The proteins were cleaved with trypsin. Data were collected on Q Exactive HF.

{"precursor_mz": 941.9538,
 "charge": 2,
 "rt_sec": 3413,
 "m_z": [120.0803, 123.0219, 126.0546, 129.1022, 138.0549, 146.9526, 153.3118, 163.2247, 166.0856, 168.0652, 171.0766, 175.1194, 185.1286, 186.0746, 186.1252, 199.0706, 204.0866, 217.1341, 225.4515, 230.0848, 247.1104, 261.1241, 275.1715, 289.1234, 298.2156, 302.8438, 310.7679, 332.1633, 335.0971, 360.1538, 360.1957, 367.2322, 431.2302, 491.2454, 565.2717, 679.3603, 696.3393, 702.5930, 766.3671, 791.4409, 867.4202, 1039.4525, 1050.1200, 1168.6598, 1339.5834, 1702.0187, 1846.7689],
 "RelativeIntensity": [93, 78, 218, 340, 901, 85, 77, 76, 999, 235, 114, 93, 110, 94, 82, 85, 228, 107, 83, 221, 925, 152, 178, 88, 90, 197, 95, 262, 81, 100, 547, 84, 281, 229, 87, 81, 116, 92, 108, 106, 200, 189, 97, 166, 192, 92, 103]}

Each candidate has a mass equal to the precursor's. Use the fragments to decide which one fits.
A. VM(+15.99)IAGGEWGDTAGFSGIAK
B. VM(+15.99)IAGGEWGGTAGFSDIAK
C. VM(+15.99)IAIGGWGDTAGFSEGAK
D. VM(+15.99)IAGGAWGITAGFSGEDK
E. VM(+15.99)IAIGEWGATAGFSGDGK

The answer is C, VM(+15.99)IAIGGWGDTAGFSEGAK. Counting the matched b and y ions gives 3 for A, 3 for B, 9 for C, 3 for D and 4 for E.

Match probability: 99%
Peak labels: F immonium = 120.0803 | y1-H2O = 129.1022 | b2 = 247.1104 | y3 = 275.1715 | internal M(+15.99)IA = 332.1633 | b3 = 360.1957 | b4-CH4SO = 367.2322 | b4 = 431.2302 | y5 = 491.2454 | y8 = 766.3671 | y9 = 867.4202 | y11 = 1039.4525 | y14 = 1339.5834